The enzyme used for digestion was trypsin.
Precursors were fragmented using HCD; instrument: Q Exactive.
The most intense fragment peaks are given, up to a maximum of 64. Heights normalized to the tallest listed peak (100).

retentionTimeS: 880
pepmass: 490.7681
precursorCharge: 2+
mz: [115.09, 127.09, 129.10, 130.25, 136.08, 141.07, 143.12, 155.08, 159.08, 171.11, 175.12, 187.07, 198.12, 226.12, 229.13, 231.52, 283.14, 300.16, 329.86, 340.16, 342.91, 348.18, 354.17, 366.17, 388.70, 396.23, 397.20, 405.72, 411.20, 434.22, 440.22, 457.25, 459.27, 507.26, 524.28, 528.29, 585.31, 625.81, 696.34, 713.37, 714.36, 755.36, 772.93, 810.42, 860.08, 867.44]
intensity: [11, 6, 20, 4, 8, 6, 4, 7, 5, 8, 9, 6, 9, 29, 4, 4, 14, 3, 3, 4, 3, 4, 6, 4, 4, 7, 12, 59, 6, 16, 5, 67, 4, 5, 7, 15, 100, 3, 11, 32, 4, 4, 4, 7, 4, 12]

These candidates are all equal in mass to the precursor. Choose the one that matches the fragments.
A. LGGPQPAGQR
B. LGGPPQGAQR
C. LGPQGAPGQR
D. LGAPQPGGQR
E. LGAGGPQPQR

C, i.e. LGPQGAPGQR. The b and y ion matches total 7 for A, 6 for B, 12 for C, 6 for D and 7 for E.

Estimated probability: 99%
Annotation:
y6	585.31
y4	457.25
y8++	405.72
y7	713.37
int PQ	226.12
y9++	434.22
y5	528.29
int GPQ	283.14
y9	867.44
y8-NH3++	397.20
y7-NH3	696.34
int PQ-CO	198.12
y1	175.12
b2	171.11
b4	396.23
b6	524.28
y8	810.42
int GP	155.08
int GP-CO	127.09
y4-NH3	440.22
b6-NH3	507.26
a2	143.12